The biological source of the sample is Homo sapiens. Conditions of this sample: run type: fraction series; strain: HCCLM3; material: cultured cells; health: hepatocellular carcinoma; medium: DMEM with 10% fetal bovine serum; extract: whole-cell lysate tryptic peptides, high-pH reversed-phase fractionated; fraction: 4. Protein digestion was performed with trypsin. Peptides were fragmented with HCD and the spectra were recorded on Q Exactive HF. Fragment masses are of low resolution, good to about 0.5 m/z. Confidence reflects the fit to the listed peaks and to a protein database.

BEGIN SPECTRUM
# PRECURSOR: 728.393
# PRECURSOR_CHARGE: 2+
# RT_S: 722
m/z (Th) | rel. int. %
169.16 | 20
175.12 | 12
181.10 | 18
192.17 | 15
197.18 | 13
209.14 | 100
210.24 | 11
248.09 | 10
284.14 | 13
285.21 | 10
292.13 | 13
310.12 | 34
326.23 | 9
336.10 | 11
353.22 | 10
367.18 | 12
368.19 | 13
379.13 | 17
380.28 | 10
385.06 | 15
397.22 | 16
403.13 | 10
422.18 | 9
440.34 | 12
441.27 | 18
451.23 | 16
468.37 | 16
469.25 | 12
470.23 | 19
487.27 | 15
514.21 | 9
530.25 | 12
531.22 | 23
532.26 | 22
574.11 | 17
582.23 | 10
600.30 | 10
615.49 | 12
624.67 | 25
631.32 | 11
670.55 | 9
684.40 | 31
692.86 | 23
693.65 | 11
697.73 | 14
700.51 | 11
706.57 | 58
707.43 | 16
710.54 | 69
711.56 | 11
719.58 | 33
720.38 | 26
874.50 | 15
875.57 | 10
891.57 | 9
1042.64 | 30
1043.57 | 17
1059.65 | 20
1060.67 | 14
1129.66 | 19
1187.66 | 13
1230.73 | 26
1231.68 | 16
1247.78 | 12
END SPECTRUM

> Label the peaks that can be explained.
175.12 = y1 +R, 470.23 = y4 +PTP, 891.57 = y8, 1059.65 = y10 +PA, 574.11 = y11²⁺ +S, 1247.78 = y12 +T, 692.86 = y13²⁺ +H, 209.14 = b2 +AH, 310.12 = b3 +T, 397.22 = b4 +S, 874.50 = y8-NH3, 1042.64 = y10-NH3, 1129.66 = y11-NH3, 292.13 = b3-H2O, 379.13 = b4-H2O, 181.10 = a2, 719.58 = prec-H2O²⁺, 875.57 = y8-NH3 13C, 1043.57 = y10-NH3 13C, 1060.67 = y10 13C

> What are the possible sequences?
AHTSPAPAPRPTPR - 99%

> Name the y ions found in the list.
y1, y4, y8, y10, y11, y12 and y13.